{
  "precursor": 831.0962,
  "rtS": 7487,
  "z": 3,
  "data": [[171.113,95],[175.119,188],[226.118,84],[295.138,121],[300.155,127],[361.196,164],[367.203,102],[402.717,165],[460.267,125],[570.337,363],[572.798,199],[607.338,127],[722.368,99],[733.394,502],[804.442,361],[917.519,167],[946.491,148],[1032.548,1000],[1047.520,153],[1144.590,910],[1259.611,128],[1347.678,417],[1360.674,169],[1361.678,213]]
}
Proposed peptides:
  RGGSLVYALDVTDPTNPQFVWR (99%)
Calculated mass: 2490.2656 Da
Matched intensity: 95%
Cleavages seen: 14 of 21
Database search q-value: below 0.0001
Protein: PilY1, Type IV fimbrial biogenesis protein (Signal peptide) (pilY1, Q1LBC8)
Location: 712-733
Fragment annotation:
* 1032.55 = b10
* 1144.59 = y9
* 733.39 = b7
* 1347.68 = b13
* 570.34 = b6
* 804.44 = b8
* 1361.68 = y11 13C
* 572.80 = y9 2+
* 175.12 = y1
* 1360.67 = y11
* 917.52 = b9
* 402.72 = b8 2+
* 361.20 = y2
* 1047.52 = y8
* 946.49 = y7
* 1259.61 = y10
* 607.34 = y4
* 300.16 = int. ALD
* 460.27 = y3
* 367.20 = b7 2+
* 226.12 = int. PQ

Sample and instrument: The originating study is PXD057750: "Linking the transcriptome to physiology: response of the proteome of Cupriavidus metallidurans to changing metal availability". Sample origin: Cupriavidus metallidurans CH34. Conditions of this sample: medium: Tris-buffered mineral salt medium with sodium gluconate. Digestion enzyme: trypsin. Instrument and fragmentation method: Orbitrap Exploris 480, HCD.